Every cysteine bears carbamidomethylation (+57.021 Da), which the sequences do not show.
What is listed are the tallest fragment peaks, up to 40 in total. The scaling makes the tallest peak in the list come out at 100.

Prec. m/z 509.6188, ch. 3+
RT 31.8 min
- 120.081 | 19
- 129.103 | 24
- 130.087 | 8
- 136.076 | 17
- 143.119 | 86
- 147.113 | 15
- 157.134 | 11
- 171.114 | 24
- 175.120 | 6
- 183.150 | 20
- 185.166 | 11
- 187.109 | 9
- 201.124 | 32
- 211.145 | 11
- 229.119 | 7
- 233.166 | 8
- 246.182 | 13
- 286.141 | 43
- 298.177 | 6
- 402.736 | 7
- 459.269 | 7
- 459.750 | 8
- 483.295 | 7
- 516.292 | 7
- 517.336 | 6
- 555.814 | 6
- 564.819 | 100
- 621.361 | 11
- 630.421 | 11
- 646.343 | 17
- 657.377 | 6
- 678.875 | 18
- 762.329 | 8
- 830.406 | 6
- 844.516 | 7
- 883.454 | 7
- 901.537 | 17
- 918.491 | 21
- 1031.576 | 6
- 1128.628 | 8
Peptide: GLDIPLSGKPSSEVK
Conf.: confident
Chemical formula: C67H115N17O23 | Monoisotopic mass: 1525.8352 Da | Precursor error: -0.4 ppm | Explained intensity: 75% | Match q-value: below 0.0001
Fragment ions:
- 120.081 | 19 unassigned
- 129.103 | 24 y1-H2O
- 130.087 | 8 y1-NH3
- 136.076 | 17 unassigned
- 143.119 | 86 a2
- 147.113 | 15 y1
- 157.134 | 11 unassigned
- 171.114 | 24 b2
- 175.120 | 6 unassigned
- 183.150 | 20 internal IP-CO
- 185.166 | 11 unassigned
- 187.109 | 9 unassigned
- 201.124 | 32 internal LS
- 211.145 | 11 internal IP
- 229.119 | 7 internal LD
- 233.166 | 8 unassigned
- 246.182 | 13 y2
- 286.141 | 43 b3
- 298.177 | 6 internal PLS
- 402.736 | 7 unassigned
- 459.269 | 7 unassigned
- 459.750 | 8 y9++
- 483.295 | 7 internal PLSGK
- 516.292 | 7 y10++
- 517.336 | 6 unassigned
- 555.814 | 6 y11-H2O++
- 564.819 | 100 y11++
- 621.361 | 11 y12++
- 630.421 | 11 unassigned
- 646.343 | 17 y6
- 657.377 | 6 unassigned
- 678.875 | 18 y13++
- 762.329 | 8 unassigned
- 830.406 | 6 unassigned
- 844.516 | 7 unassigned
- 883.454 | 7 unassigned
- 901.537 | 17 unassigned
- 918.491 | 21 y9
- 1031.576 | 6 y10
- 1128.628 | 8 y11

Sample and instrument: Sample conditions: organism: mouse cecal microbiota; treatment: 100% U-13C glucose labelling; medium: deoxygenated M9 medium with 0.3 g/L sodium thioglycolate; setting: anaerobic incubation. Cleavage enzyme: trypsin. Mass spectrometer Orbitrap Fusion Lumos, fragmentation HCD.